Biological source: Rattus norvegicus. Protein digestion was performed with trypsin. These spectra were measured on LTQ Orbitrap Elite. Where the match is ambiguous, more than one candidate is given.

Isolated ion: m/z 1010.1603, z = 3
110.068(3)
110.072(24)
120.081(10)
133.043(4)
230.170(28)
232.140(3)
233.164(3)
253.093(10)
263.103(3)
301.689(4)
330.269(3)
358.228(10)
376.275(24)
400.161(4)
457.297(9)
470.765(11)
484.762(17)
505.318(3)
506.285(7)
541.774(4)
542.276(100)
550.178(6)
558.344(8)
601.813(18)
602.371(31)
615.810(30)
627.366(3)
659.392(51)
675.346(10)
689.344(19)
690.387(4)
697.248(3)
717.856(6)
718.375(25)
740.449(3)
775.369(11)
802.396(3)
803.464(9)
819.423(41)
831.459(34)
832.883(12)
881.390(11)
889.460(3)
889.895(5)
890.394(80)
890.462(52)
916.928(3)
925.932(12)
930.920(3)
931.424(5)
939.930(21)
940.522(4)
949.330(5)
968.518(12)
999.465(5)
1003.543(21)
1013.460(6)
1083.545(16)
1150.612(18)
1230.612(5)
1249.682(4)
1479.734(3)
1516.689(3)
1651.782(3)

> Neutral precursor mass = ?
Evaluating 3 × (m/z − 1.00728) gives 3027.459 Da.

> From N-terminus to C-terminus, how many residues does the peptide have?
Its length is 22 residues.

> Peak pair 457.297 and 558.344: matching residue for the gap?
Difference 101.047, in line with threonine (T) (residue mass 101.048).

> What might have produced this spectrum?
[+229.1629]-QVTC[+57.0215]LHDFFGDDDVFIAC[+57.0215]GPEK[+229.1629] [confident]

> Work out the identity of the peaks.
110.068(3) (?)
110.072(24) (imm. H)
120.081(10) (imm. F)
133.043(4) (imm. C(cam))
230.170(28) (whole tag)
232.140(3) (?)
233.164(3) (?)
253.093(10) (HD internal)
263.103(3) (DF internal)
301.689(4) (y3++)
330.269(3) (?)
358.228(10) (b1)
376.275(24) (y1)
400.161(4) (HDF internal)
457.297(9) (b2)
470.765(11) (?)
484.762(17) (b6++)
505.318(3) (y2)
506.285(7) (?)
541.774(4) (?)
542.276(100) (b7++)
550.178(6) (?)
558.344(8) (b3)
601.813(18) (?)
602.371(31) (y3)
615.810(30) (b8++)
627.366(3) (?)
659.392(51) (y4)
675.346(10) (?)
689.344(19) (b9++)
690.387(4) (?)
697.248(3) (?)
717.856(6) (b10++)
718.375(25) (b4)
740.449(3) (?)
775.369(11) (b11++)
802.396(3) (y5-NH3)
803.464(9) (a5)
819.423(41) (y5)
831.459(34) (b5)
832.883(12) (b12++)
881.390(11) (b13-H2O++)
889.460(3) (?)
889.895(5) (?)
890.394(80) (b13++)
890.462(52) (y6)
916.928(3) (?)
925.932(12) (?)
930.920(3) (b14-H2O++)
931.424(5) (b14-NH3++)
939.930(21) (b14++)
940.522(4) (a6)
949.330(5) (?)
968.518(12) (b6)
999.465(5) (?)
1003.543(21) (y7)
1013.460(6) (b15++)
1083.545(16) (b7)
1150.612(18) (y8)
1230.612(5) (b8)
1249.682(4) (y9)
1479.734(3) (y11)
1516.689(3) (?)
1651.782(3) (y13)

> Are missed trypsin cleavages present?
No site was missed.

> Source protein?
Neuronal migration protein doublecortin (Dcx, Q9ESI7), residues 235 to 256.

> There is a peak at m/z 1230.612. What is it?
m/z 1230.612 is due to b8, that is, the first 8 residues (QVTCLHDF), charge 1+.